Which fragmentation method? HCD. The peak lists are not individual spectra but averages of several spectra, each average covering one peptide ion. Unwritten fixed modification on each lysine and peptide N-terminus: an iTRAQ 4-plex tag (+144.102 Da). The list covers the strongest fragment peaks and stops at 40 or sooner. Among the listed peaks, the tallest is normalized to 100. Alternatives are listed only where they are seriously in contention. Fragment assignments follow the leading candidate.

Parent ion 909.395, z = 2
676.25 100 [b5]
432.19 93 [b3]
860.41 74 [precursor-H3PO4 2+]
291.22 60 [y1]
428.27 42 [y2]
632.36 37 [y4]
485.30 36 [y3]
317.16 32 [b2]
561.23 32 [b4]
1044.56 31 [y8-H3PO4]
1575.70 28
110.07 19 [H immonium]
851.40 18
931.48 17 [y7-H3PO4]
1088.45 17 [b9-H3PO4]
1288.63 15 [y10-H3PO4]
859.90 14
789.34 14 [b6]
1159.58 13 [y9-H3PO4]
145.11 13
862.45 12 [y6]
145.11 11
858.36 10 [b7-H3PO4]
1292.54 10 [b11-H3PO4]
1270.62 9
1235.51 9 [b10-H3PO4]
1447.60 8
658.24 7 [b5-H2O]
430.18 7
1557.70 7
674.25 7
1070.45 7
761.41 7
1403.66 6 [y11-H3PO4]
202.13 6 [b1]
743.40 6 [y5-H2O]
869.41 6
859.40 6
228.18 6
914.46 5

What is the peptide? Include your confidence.
1. GDDEDIS[+79.9663]TEFGHK [0.98]

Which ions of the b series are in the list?
b1, b2, b3, b4, b5 and b6.

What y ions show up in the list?
y1, y2, y3, y4 and y6.